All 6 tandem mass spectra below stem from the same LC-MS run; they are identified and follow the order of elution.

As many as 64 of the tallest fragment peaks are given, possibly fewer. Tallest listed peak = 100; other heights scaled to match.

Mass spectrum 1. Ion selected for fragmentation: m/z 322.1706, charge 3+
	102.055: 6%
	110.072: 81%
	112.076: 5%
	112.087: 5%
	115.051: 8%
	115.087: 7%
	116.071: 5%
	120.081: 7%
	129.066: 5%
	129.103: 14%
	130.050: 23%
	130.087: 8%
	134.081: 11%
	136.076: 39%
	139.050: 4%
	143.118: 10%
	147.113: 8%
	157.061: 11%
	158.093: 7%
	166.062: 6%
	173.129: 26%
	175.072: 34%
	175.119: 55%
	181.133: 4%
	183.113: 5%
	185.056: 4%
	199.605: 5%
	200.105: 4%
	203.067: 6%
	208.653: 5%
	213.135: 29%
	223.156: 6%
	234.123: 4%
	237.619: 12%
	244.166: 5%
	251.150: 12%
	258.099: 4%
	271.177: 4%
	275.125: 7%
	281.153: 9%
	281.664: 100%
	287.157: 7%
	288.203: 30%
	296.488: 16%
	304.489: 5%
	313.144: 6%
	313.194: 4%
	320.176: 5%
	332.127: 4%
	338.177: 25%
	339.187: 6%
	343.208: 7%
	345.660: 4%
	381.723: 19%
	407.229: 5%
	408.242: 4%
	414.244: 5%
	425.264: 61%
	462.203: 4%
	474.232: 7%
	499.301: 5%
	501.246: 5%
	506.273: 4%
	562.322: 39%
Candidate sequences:
1. DSSIHHLR, probability 0.99
Error: +1.4 ppm | Intensity explained: 56% | Source protein: GPI inositol-deacylase (PGAP1, Q75T13) | Location: 796-803 | Organism: Homo sapiens
Labelled peaks:
| m/z | ion |
|---|---|
| 175.119 | y1 |
| 288.203 | y2 |
| 425.264 | y3 |
| 213.135 | y3^2 |
| 562.322 | y4 |
| 281.664 | y4^2 |
| 381.723 | y6^2 |
| 203.067 | b2 |
| 158.093 | y1-NH3 |
| 271.177 | y2-NH3 |
| 185.056 | b2-H2O |
| 175.072 | a2 |
| 223.156 | int. IH-CO |
| 251.150 | int. IH |
| 275.125 | int. HH |
| 110.072 | imm H |
| 112.087 | imm R-NH3 |

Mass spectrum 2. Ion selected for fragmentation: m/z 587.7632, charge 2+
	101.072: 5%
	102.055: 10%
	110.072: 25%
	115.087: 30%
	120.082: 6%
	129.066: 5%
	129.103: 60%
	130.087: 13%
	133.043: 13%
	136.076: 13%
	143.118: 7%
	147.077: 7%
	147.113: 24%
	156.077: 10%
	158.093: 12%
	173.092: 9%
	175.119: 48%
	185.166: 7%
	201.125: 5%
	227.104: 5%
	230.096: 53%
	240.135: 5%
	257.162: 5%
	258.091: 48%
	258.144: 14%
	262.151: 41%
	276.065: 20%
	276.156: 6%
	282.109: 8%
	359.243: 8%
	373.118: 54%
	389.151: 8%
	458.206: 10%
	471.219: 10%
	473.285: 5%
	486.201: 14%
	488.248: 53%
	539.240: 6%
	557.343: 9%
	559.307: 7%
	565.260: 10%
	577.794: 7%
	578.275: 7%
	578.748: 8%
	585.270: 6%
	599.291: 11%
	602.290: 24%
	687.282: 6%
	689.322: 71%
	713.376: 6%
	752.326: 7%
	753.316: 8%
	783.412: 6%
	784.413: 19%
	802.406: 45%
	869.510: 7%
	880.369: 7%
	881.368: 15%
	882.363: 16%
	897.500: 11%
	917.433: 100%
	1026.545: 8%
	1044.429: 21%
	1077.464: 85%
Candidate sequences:
1. PC[Carbamidomethyl]DLSNPESR, probability 0.99
Error: +2.9 ppm | Intensity explained: 61% | Source protein: Rab15 effector protein (REP15, Q6BDI9) | Location: 125-134 | Organism: Homo sapiens
Labelled peaks:
| m/z | ion |
|---|---|
| 175.119 | y1 |
| 262.151 | y2 |
| 488.248 | y4 |
| 602.290 | y5 |
| 689.322 | y6 |
| 802.406 | y7 |
| 917.433 | y8 |
| 1077.464 | y9 |
| 539.240 | y9^2 |
| 258.091 | b2 |
| 373.118 | b3 |
| 486.201 | b4 |
| 687.282 | b6 |
| 158.093 | y1-NH3 |
| 471.219 | y4-NH3 |
| 230.096 | a2 |
| 458.206 | a4 |
| 201.125 | int. LS |
| 227.104 | int. PE |
| 276.065 | int. C[Carbamidomethyl]D |
| 389.151 | int. C[Carbamidomethyl]DL |
| 102.055 | imm E |
| 133.043 | imm C(cam) |

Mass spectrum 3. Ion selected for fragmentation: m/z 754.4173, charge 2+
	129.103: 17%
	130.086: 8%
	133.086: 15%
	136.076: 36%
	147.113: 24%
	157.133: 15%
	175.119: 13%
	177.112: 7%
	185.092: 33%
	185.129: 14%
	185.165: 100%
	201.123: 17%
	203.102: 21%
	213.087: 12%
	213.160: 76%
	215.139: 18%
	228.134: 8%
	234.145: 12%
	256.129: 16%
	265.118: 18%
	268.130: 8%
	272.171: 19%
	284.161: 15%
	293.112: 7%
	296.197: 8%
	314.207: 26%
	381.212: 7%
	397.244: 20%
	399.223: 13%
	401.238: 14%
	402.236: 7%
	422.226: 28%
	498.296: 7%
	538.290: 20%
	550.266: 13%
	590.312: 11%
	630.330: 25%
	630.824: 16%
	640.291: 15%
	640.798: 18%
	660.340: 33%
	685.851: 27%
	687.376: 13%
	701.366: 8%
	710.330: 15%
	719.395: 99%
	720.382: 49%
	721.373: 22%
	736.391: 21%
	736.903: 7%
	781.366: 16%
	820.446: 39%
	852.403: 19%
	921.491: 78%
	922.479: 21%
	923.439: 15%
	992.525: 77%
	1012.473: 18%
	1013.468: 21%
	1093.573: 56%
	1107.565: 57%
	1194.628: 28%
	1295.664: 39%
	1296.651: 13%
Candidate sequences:
1. VLTTTATTPTVTSSK, probability 0.99
Error: +3.9 ppm | Intensity explained: 55% | Source protein: Mucin-5B (MUC5B, Q9HC84) | Location: 1938-1952 | Organism: Homo sapiens
Labelled peaks:
| m/z | ion |
|---|---|
| 147.113 | y1 |
| 234.145 | y2 |
| 422.226 | y4 |
| 719.395 | y7 |
| 820.446 | y8 |
| 921.491 | y9 |
| 992.525 | y10 |
| 1093.573 | y11 |
| 1194.628 | y12 |
| 1295.664 | y13 |
| 213.160 | b2 |
| 314.207 | b3 |
| 129.103 | y1-H2O |
| 130.086 | y1-NH3 |
| 538.290 | y11-H2O^2 |
| 296.197 | b3-H2O |
| 397.244 | b4-H2O |
| 498.296 | b5-H2O |
| 185.165 | a2 |
| 185.092 | int. TT-H2O |
| 201.123 | int. TV |
| 203.102 | int. TT |
| 215.139 | int. LT |
| 399.223 | int. TPTV |

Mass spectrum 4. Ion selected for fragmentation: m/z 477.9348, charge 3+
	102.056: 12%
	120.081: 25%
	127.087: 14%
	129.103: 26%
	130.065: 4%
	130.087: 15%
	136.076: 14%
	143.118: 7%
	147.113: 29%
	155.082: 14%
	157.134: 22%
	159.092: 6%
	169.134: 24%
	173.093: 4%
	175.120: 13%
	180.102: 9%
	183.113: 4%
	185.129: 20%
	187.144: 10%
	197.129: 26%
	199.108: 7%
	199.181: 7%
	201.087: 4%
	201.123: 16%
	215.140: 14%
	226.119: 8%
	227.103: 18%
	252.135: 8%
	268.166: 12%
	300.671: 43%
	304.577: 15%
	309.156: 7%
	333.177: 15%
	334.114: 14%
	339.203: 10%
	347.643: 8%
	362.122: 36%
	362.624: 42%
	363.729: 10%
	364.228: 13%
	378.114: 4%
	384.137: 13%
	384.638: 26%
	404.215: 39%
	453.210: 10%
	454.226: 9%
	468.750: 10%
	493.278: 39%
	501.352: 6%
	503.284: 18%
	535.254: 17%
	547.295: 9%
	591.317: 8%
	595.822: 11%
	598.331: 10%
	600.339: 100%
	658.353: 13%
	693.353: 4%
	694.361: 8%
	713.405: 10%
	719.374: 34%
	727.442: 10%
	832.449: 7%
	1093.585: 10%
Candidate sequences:
1. LAGPPGPELPVAGEK, probability 0.99
Error: +3.9 ppm | Intensity explained: 58% | Source protein: FYVE and coiled-coil domain-containing protein 1 (FYCO1, Q9BQS8) | Location: 556-570 | Organism: Homo sapiens
Labelled peaks:
| m/z | ion |
|---|---|
| 147.113 | y1 |
| 333.177 | y3 |
| 404.215 | y4 |
| 503.284 | y5 |
| 600.339 | y6 |
| 300.671 | y6^2 |
| 1093.585 | y11 |
| 547.295 | y11^2 |
| 595.822 | y12^2 |
| 185.129 | b2 |
| 339.203 | b4 |
| 493.278 | b6 |
| 719.374 | b8 |
| 129.103 | y1-H2O |
| 130.087 | y1-NH3 |
| 157.134 | a2 |
| 127.087 | int. GP-CO |
| 155.082 | int. GP |
| 169.134 | int. PV-CO |
| 197.129 | int. PV |
| 199.108 | int. PE-CO |
| 226.119 | int. AGP |
| 227.103 | int. PE |
| 252.135 | int. GPP |
| 268.166 | int. PVA |
| 309.156 | int. GPPG |
| 591.317 | int. PPGPEL |
| 102.056 | imm E |

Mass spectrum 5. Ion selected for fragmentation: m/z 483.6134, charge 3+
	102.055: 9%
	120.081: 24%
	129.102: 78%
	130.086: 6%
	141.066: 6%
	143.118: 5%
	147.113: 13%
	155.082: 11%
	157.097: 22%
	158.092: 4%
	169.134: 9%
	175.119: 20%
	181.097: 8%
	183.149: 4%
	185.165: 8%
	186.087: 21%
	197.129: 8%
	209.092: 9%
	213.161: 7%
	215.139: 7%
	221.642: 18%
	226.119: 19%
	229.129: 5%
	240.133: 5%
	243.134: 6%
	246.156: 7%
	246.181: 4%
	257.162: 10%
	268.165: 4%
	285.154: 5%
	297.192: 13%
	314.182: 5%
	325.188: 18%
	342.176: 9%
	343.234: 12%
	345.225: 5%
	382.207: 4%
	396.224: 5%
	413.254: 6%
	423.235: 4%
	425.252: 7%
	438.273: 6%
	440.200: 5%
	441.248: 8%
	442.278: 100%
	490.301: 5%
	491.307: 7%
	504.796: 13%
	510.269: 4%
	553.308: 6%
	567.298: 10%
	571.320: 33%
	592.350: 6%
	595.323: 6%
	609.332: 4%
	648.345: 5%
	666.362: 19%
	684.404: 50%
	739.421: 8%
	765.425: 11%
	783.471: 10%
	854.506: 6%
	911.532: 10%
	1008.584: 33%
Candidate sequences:
1. GVGGAVPGAVLEPVAR, probability 0.99
Error: +2.5 ppm | Intensity explained: 79% | Source protein: Plakophilin-3 (PKP3, Q9Y446) | Location: 262-277 | Organism: Homo sapiens
Labelled peaks:
| m/z | ion |
|---|---|
| 175.119 | y1 |
| 246.156 | y2 |
| 345.225 | y3 |
| 442.278 | y4 |
| 221.642 | y4^2 |
| 571.320 | y5 |
| 684.404 | y6 |
| 783.471 | y7 |
| 854.506 | y8 |
| 911.532 | y9 |
| 1008.584 | y10 |
| 504.796 | y10^2 |
| 157.097 | b2 |
| 342.176 | b5 |
| 441.248 | b6 |
| 595.323 | b8 |
| 666.362 | b9 |
| 765.425 | b10 |
| 158.092 | y1-NH3 |
| 229.129 | y2-NH3 |
| 425.252 | y4-NH3 |
| 553.308 | y5-H2O |
| 423.235 | b6-H2O |
| 648.345 | b9-H2O |
| 129.102 | a2 |
| 314.182 | a5 |
| 413.254 | a6 |
| 155.082 | int. PG |
| 169.134 | int. VP-CO |
| 185.165 | int. VL-CO |
| 186.087 | int. GGA |
| 197.129 | int. VP |
| 213.161 | int. VL |
| 215.139 | int. LE-CO |
| 226.119 | int. PGA |
| 243.134 | int. LE |
| 268.165 | int. AVP |
| 285.154 | int. VGGA |
| 325.188 | int. GAVP |
| 438.273 | int. PGAVL |
| 102.055 | imm E |

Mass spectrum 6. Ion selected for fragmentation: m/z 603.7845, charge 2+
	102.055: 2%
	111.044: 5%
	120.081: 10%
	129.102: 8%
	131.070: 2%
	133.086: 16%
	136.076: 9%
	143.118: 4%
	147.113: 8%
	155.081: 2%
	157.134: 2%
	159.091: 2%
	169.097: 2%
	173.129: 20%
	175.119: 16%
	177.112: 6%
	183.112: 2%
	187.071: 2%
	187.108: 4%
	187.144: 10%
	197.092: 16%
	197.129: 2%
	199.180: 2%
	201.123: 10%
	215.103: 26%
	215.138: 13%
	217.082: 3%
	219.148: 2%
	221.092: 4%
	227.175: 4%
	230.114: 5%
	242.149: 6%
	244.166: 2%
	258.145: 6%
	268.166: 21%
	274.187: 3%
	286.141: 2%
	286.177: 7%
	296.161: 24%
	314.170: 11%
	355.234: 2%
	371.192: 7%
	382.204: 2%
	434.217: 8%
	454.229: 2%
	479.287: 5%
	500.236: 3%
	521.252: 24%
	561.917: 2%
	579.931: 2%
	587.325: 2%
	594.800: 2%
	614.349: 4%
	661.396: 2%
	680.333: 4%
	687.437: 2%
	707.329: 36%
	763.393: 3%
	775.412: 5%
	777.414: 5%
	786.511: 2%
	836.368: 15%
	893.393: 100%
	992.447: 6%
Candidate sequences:
1. [Acetyl]-ATVGEWSC[Carbamidomethyl]VR, probability 0.99
Error: +3.8 ppm | Intensity explained: 64% | Source protein: Calpain-15 (CAPN15, O75808) | Location: 2-11 | Organism: Homo sapiens
Labelled peaks:
| m/z | ion |
|---|---|
| 175.119 | y1 |
| 274.187 | y2 |
| 434.217 | y3 |
| 521.252 | y4 |
| 707.329 | y5 |
| 836.368 | y6 |
| 893.393 | y7 |
| 992.447 | y8 |
| 215.103 | b2 |
| 314.170 | b3 |
| 371.192 | b4 |
| 500.236 | b5 |
| 197.092 | b2-H2O |
| 296.161 | b3-H2O |
| 187.108 | a2 |
| 286.177 | a3 |
| 173.129 | int. TV-CO |
| 183.112 | int. TV-H2O |
| 187.071 | int. GE |
| 201.123 | int. TV |
| 258.145 | int. TVG |
| 286.141 | int. VGE |
| 102.055 | imm E |
| 159.091 | imm W |

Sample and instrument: Source organism: Homo sapiens. Experimental condition: material: colorectal tissue, microdissected cells (FFPE); clinical group: adenoma. Digestion of the proteins employed trypsin. The fragmentation method was HCD.